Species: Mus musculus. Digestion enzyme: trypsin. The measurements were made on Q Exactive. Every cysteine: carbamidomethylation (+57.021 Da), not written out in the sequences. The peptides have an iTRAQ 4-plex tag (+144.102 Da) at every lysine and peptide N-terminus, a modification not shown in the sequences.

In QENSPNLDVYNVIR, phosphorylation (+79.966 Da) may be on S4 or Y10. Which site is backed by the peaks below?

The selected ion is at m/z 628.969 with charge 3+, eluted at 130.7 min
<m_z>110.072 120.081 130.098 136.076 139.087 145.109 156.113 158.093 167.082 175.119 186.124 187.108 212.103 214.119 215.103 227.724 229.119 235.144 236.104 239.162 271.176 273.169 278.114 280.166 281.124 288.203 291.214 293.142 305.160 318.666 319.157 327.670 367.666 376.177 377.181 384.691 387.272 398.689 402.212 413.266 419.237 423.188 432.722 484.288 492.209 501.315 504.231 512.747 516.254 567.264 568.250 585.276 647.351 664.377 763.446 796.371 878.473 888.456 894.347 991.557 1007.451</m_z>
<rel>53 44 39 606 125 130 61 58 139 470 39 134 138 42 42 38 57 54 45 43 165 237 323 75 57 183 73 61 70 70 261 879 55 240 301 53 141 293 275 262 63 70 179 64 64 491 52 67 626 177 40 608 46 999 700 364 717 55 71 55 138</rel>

site: S4 | peptide: QENS[Phospho]PNLDVYNVIR. Looking at y(5) at 664.377, y(6) at 763.446 and y(7) at 878.473, the match is with S4, not with Y10.

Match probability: 99%
Assigned peaks:
mz,ion
136.076,imm. Y
145.109,tag ion
158.093,y(1)-NH3
175.119,y(1)
186.124,NV-CO internal
187.108,DV-CO internal
212.103,PN internal
214.119,NV internal
215.103,DV internal
229.119,LD internal
271.176,y(2)-NH3
273.169,b(1)
278.114,YN internal
288.203,y(2)
377.181,VYN internal
387.272,y(3)
402.212,b(2)
484.288,y(4)-NH3
492.209,DVYN internal
501.315,y(4)
516.254,b(3)
585.276,b(4)-H3PO4
647.351,y(5)-NH3
664.377,y(5)
763.446,y(6)
796.371,b(6)-H3PO4
878.473,y(7)
894.347,b(6)
991.557,y(8)